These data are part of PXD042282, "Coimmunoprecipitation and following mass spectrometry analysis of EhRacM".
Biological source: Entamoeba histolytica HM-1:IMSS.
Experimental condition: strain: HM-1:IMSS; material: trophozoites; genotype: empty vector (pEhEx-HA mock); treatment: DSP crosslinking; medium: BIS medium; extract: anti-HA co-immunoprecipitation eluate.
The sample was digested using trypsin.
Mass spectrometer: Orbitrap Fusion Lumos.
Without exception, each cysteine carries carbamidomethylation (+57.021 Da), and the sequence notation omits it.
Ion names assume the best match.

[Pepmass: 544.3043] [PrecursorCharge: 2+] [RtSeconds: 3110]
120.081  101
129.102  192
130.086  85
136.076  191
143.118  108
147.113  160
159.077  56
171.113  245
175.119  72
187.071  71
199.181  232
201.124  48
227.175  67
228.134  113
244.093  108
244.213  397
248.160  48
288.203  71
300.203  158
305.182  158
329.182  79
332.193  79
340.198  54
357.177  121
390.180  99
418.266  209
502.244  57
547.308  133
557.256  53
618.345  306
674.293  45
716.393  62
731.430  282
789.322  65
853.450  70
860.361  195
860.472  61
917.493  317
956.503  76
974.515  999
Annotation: 147.113 y1 +K, 248.160 y2 +T, 305.182 y3 +G, 418.266 y4 +L, 547.308 y5 +E, 618.345 y6 +A, 731.430 y7 +L, 860.472 y8 +E, 917.493 y9 +G, 974.515 y10 +G, 171.113 b2 +IG, 228.134 b3 +G, 357.177 b4 +E, 129.102 y1-H2O, 130.086 y1-NH3, 956.503 y10-H2O, 143.118 a2, 329.182 a4, 159.077 internal-GT, 187.071 internal-GE, 244.093 internal-GGE
Sequence: IGGELAELGTK, confident
PTMs: none
Elemental formula: C47H82N12O17
Calculated monoisotopic mass: 1086.5921 Da
Precursor mass error: +1.8 ppm
Intensity explained: 65%
Backbone bonds with an ion: 10 of 10
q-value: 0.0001
Observed mass: 1086.594 Da
Residues whose order the peaks leave open: none